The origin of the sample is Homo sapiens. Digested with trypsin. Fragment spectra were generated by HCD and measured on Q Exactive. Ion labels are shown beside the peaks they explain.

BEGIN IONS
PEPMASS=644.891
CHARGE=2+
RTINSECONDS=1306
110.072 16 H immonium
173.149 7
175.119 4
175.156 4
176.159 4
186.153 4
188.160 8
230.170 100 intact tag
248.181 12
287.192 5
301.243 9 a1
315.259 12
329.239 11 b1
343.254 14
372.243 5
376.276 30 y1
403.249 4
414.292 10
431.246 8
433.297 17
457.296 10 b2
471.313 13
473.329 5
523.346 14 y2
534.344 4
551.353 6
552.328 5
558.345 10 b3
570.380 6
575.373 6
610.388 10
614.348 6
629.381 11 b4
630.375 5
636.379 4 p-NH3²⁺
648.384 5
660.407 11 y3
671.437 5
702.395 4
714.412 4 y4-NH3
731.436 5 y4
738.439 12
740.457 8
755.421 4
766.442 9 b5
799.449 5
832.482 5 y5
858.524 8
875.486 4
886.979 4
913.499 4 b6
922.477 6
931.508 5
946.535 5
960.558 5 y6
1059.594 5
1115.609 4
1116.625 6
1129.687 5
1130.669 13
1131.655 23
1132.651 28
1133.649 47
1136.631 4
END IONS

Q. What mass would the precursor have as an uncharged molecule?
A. Neutral mass = 2 × (m/z − 1.00728) = 1287.767 Da.

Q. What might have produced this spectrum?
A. (+229.16)-VQTAHFK(+229.16)
Estimated confidence: almost certain